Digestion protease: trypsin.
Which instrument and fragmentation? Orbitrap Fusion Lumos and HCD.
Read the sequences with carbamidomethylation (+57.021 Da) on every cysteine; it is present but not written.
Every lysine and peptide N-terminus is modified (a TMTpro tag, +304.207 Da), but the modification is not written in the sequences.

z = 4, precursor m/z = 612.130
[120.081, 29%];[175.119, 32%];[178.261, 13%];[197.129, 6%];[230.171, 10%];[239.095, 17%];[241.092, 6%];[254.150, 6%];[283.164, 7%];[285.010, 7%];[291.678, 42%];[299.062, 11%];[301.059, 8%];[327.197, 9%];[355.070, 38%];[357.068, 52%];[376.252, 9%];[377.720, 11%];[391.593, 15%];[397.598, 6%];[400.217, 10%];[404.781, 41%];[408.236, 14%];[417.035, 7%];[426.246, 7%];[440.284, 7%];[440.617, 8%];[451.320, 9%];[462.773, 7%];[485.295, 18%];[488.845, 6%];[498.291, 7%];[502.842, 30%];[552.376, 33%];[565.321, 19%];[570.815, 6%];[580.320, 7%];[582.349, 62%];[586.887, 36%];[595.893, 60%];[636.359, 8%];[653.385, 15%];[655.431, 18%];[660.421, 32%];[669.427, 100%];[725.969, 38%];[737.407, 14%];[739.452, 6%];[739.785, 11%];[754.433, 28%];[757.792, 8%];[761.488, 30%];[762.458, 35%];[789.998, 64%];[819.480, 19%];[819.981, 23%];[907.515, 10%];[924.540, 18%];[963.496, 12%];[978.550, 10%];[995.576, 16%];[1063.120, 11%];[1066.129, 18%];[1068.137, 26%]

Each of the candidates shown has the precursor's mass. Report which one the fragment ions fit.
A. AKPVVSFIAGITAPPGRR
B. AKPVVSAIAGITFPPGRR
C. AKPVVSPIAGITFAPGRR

AKPVVSFIAGITAPPGRR, listed as A. In terms of matched b and y ions, the counts are 22 for A, 11 for B and 9 for C.

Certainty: 99%
Peak identities:
| m/z | ion |
|---|---|
| 669.43 | b7^2+ |
| 790.00 | b10^2+ |
| 582.35 | y5 |
| 595.89 | b6^2+ |
| 291.68 | y5^2+ |
| 404.78 | b2^2+ |
| 725.97 | b8^2+ |
| 586.89 | b6-H2O^2+ |
| 552.38 | b5^2+ |
| 175.12 | y1 |
| 660.42 | b7-H2O^2+ |
| 502.84 | b4^2+ |
| 761.49 | b9^2+ |
| 120.08 | immonium F |
| 754.43 | y7 |
| 819.98 | y16^2+ iso1 |
| 565.32 | y5-NH3 |
| 819.48 | y16^2+ |
| 485.30 | y4 |
| 924.54 | y9 |
| 995.58 | y10 |
| 653.39 | y6 |
| 408.24 | int. PPGR |
| 737.41 | y7-NH3 |
| 377.72 | y7^2+ |
| 978.55 | y10-NH3 |
| 907.52 | y9-NH3 |
| 327.20 | y6^2+ |
| 376.25 | b1 |
| 636.36 | y6-NH3 |
| 462.77 | y9^2+ |
| 498.29 | y10^2+ |
| 283.16 | y5-NH3^2+ |
| 197.13 | int. PV |